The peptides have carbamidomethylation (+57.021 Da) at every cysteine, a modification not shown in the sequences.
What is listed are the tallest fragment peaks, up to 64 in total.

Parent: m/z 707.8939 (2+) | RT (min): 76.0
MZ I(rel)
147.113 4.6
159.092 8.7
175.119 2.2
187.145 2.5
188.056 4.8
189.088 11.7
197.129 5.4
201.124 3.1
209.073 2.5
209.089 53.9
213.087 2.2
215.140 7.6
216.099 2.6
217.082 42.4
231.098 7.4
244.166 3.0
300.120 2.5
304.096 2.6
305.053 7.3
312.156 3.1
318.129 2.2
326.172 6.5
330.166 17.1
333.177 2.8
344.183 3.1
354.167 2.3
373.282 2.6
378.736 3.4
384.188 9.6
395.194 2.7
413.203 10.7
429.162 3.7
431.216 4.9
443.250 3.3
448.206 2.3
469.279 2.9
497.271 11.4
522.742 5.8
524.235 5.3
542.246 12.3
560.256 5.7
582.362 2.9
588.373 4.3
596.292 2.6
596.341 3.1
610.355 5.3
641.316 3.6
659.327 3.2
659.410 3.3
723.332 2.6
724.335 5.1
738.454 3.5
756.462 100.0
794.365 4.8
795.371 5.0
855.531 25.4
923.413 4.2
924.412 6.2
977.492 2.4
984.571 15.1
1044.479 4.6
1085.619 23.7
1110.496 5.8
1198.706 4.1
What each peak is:
147.113  y1
373.282  y3
588.373  y5
659.410  y6
756.462  y7
378.736  y7(2+)
855.531  y8
984.571  y9
1085.619  y10
1198.706  y11
217.082  b2
330.166  b3
431.216  b4
560.256  b5
659.327  b6
738.454  y7-18
312.156  b3-18
413.203  b4-18
542.246  b5-18
641.316  b6-18
189.088  a2
187.145  int(LT-28)
197.129  int(VP)
213.087  int(TE-18)
215.140  int(LT)
216.099  int(SQ)
231.098  int(TE)
326.172  int(EVP)
344.183  int(ELT)
384.188  int(PASQ)
443.250  int(LTEV)
497.271  int(PASQI)
610.355  int(PASQIL)
Likeliest peptide: SELTEVPASQILK (high)
Monoisotopic mass: 1413.7715 Da
Error: +1.2 ppm
Explained intensity: 69%
Bonds covered: 9 of 12
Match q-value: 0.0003
Precursor neutral mass: 1413.773 Da

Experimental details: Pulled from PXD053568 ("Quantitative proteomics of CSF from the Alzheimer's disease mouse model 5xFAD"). The sample was prepared from Mus musculus. Sample conditions: material: cerebrospinal fluid. Protein digestion was performed with trypsin. Fragmentation: HCD; instrument: Q Exactive HF.